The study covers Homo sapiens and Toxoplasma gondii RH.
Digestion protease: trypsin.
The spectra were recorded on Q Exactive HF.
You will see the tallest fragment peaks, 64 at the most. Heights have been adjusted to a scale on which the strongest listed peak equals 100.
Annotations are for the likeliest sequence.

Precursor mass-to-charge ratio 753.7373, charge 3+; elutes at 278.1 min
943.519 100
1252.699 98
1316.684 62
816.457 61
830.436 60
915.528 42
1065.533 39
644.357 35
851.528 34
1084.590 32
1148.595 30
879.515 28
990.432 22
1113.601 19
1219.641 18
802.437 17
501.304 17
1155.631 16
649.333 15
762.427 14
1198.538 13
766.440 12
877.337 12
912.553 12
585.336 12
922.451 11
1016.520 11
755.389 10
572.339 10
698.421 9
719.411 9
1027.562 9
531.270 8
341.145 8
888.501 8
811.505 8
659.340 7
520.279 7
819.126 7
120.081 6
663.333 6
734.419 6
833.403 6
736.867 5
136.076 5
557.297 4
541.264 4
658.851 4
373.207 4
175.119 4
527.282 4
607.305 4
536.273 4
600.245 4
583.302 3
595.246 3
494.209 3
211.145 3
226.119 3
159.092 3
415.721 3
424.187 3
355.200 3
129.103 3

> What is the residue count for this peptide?
Number of residues: 19.

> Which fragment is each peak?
{"175.12": "y1 +R", "649.33": "y5", "762.43": "y6 +L", "1148.60": "y10", "1219.64": "y11 +A", "1316.68": "y12 +P", "658.85": "y12++", "531.27": "b4", "644.36": "b5 +L", "830.44": "b6 +W", "415.72": "b6++", "943.52": "b7 +L", "585.34": "y5-CH4SO", "698.42": "y6-CH4SO", "811.51": "y7-CH4SO", "912.55": "y8-CH4SO", "1155.63": "y11-CH4SO", "1252.70": "y12-CH4SO", "766.44": "b6-CH4SO", "879.52": "b7-CH4SO", "802.44": "a6", "915.53": "a7", "226.12": "internal PAG", "341.15": "internal PAGD", "159.09": "imm(W)"}

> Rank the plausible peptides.
RVM[Oxidation]QLWLPAGDTLLEM[Oxidation]VVR, confident

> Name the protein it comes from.
Elongation factor 2, putative (BN1205_043820, B6KID3, Toxoplasma gondii), residues 312 to 330.